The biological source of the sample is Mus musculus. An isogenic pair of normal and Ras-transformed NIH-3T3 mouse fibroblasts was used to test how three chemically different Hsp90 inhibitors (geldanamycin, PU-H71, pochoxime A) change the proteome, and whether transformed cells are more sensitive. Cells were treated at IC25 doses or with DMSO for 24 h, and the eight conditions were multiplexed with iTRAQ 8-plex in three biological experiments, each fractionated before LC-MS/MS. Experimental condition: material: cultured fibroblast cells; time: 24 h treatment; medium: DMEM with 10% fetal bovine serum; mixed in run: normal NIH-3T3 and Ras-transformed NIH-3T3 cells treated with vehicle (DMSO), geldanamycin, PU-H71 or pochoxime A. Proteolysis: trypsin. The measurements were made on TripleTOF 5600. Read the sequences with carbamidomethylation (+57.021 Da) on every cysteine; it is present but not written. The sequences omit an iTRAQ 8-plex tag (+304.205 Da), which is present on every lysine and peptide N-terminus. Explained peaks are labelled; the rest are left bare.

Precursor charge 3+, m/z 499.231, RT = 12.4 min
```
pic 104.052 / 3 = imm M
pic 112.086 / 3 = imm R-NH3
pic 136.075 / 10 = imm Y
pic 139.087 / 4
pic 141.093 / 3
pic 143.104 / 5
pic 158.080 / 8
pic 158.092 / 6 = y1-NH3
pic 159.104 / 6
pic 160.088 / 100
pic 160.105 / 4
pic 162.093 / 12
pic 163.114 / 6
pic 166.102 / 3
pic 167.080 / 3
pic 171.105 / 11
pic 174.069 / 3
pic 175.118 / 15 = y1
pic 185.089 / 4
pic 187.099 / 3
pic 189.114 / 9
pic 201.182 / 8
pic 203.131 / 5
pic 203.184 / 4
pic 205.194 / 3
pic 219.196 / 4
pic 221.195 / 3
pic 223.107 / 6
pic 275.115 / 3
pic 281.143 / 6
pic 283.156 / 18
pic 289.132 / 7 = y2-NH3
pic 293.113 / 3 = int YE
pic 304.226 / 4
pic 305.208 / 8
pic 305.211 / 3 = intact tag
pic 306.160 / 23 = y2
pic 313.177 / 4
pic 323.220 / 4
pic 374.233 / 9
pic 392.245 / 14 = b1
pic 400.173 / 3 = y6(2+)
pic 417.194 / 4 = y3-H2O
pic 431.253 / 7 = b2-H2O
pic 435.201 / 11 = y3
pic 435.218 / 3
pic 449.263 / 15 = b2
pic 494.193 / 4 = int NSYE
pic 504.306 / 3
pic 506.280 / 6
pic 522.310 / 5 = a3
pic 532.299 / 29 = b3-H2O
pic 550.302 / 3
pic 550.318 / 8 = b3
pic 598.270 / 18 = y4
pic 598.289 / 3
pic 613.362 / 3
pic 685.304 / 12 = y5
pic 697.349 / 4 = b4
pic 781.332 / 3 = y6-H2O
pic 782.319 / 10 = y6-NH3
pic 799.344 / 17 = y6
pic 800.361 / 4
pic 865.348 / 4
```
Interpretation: SGTM(ox)NSYEMR (confidence 0.99)
Mods: oxidation on M4 | Molecular formula: C53[13C]7H98N17[15N]O22S2 | Theoretical neutral mass: 1494.6750 Da | Intensity explained: 44% | Cleavages seen: 9 of 9 | Organism: Mus musculus | Neutral mass: 1494.671 Da